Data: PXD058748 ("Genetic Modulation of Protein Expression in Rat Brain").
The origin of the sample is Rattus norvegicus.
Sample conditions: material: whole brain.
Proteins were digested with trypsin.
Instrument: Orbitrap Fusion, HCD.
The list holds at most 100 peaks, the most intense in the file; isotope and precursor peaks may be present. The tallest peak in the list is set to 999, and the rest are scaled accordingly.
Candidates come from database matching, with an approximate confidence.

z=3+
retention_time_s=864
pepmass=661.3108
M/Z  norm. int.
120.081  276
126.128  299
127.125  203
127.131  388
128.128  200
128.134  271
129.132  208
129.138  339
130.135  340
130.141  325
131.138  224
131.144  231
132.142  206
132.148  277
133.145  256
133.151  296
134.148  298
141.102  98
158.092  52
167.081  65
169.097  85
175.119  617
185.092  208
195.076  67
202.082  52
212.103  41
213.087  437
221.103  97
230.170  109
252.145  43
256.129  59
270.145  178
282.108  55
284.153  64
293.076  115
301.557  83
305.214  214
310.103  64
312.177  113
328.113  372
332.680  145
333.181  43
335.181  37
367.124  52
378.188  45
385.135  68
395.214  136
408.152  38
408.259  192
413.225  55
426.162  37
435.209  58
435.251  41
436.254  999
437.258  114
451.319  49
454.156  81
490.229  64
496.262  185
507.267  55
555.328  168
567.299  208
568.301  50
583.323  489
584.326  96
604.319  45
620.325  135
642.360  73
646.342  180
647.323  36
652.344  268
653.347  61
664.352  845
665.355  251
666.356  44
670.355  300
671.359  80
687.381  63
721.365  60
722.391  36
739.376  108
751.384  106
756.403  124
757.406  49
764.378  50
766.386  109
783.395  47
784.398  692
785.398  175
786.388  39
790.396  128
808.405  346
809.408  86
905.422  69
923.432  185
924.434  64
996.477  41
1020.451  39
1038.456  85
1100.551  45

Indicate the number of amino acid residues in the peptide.
It contains 15 residues.

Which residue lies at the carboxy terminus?
R (arginine).

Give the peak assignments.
{"120.08": "imm(F)", "126.13": "tag reporter", "127.13": "tag reporter", "127.13": "tag reporter", "128.13": "tag reporter", "128.13": "tag reporter", "129.13": "tag reporter", "129.14": "tag reporter", "130.14": "tag reporter", "130.14": "tag reporter", "131.14": "tag reporter", "131.14": "tag reporter", "132.14": "tag reporter", "132.15": "tag reporter", "133.15": "tag reporter", "133.15": "tag reporter", "134.15": "tag reporter", "158.09": "y1-NH3", "175.12": "y1", "256.13": "SPA internal", "305.21": "whole tag", "312.18": "y2", "395.21": "y3-H2O", "408.26": "a1", "413.23": "y3", "436.25": "b1", "437.26": "b1 iso1", "496.26": "y4-CH4SO", "555.33": "a2", "567.30": "y5-CH4SO", "568.30": "y5-CH4SO iso1", "583.32": "b2", "584.33": "b2 iso1", "642.36": "a3", "652.34": "b3-H2O", "653.35": "b3-H2O iso1", "664.35": "y6-CH4SO", "665.36": "y6-CH4SO iso1", "666.36": "y6-CH4SO iso2", "670.36": "b3", "671.36": "b3 iso1", "751.38": "y7-CH4SO", "756.40": "a4", "757.41": "a4 iso1", "766.39": "b4-H2O", "784.40": "b4", "785.40": "b4 iso1", "808.41": "y8-CH4SO", "809.41": "y8-CH4SO iso1", "996.48": "b6"}

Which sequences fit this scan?
[TMTpro]-MFSNPDNGSPAM[Oxidation]THR (99%)

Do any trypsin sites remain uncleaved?
No missed sites.

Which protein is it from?
Electrogenic sodium bicarbonate cotransporter 1 (Slc4a4, Q9JI66), residues 237 to 251.